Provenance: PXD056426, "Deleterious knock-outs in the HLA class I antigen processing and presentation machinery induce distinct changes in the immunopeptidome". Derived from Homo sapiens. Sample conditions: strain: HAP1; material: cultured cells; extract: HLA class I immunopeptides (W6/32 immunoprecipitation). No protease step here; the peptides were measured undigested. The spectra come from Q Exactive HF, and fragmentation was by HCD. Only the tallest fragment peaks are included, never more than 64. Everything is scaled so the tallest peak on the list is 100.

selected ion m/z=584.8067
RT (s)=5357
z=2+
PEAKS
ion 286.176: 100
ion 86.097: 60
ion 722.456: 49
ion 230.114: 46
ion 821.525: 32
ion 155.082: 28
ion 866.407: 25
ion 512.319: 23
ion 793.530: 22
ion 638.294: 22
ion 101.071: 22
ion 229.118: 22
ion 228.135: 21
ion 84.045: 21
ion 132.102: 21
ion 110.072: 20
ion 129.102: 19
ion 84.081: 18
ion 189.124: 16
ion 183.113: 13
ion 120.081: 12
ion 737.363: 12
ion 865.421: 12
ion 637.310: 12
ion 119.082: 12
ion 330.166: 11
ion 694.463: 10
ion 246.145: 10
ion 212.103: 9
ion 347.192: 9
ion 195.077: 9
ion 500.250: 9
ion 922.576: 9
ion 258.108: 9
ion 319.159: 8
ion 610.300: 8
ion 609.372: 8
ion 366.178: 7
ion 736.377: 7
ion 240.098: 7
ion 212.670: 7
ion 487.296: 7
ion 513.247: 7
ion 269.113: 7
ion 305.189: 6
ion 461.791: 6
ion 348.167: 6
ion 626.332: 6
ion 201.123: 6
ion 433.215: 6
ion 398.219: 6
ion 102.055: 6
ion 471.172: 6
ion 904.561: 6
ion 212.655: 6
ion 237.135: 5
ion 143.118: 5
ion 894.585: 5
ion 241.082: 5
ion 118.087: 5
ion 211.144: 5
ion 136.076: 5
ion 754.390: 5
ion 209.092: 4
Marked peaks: y1+ +L at 132.102; y2+ +G at 189.124; y3+ +P at 286.176; b2+ +QE at 258.108; b6+ at 754.390; b2-H2O+ at 240.098; b2-NH3+ at 241.082; b4-H2O+ at 500.250; b5-H2O+ at 637.310; b5-NH3+ at 638.294; b5-H2O++ at 319.159; b6-H2O+ at 736.377; b6-NH3+ at 737.363; b7-H2O+ at 865.421; b7-NH3+ at 866.407; b7-H2O++ at 433.215; a1+ at 101.071; a2+ at 230.114; internal PG at 155.082; internal VE-CO at 201.123; internal VE at 229.118; internal HV at 237.135; internal HVE-H2O at 348.167; internal HVE at 366.178; internal LFH at 398.219; internal FHVE at 513.247; immonium E-H2O at 84.045; immonium L/I at 86.097; immonium E at 102.055; immonium H at 110.072; immonium F at 120.081
First choice: QELFHVEPGL
Probability correct: 0.99
Monoisotopic mass: 1167.5924 Da
Explained intensity: 59%
Cleavages seen: 5 of 9
From protein: E3 ubiquitin-protein ligase UHRF1 (UHRF1, Q96T88)